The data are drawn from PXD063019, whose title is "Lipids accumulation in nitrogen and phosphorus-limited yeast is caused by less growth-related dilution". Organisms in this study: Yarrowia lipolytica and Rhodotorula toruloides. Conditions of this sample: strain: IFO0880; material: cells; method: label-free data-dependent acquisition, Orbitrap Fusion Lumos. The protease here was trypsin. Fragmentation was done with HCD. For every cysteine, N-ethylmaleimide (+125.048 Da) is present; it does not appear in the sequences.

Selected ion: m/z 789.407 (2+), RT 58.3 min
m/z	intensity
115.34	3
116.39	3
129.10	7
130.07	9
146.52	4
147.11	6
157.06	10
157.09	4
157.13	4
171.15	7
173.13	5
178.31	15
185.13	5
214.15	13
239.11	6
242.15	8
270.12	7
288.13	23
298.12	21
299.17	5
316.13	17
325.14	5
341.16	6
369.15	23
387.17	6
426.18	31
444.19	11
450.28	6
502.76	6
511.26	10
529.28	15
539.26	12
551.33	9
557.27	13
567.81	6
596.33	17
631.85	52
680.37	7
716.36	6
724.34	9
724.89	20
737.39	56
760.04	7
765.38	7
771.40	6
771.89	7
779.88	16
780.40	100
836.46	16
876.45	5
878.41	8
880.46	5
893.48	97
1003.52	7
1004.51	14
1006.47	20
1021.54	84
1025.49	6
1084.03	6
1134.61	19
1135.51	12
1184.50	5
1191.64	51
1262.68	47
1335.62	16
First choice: EWAGLQGVGETFRK (99%)
Mods: none | Molecular formula: C71H108N20O21 | Backbone bonds with an ion: 12 of 13 | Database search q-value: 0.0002 | Observed mass: 1576.799 Da | Order taken from the database: F12-R13
Peaks accounted for: 147.11 is y1; 450.28 is y3; 551.33 is y4; 680.37 is y5; 737.39 is y6; 836.46 is y7; 893.48 is y8; 1021.54 is y9; 1134.61 is y10; 567.81 is y10++; 1191.64 is y11; 596.33 is y11++; 1262.68 is y12; 631.85 is y12++; 724.89 is y13++; 316.13 is b2; 444.19 is b4; 557.27 is b5; 716.36 is b13++; 129.10 is y1-H2O; 876.45 is y8-NH3; 1003.52 is y9-H2O; 1004.51 is y9-NH3; 502.76 is y9-NH3++; 298.12 is b2-H2O; 369.15 is b3-H2O; 426.18 is b4-H2O; 539.26 is b5-H2O; 724.34 is b7-H2O; 288.13 is a2; 529.28 is a5; 780.40 is precursor-H2O++; 214.15 is int. LQ-CO; 242.15 is int. LQ; 299.17 is int. GLQ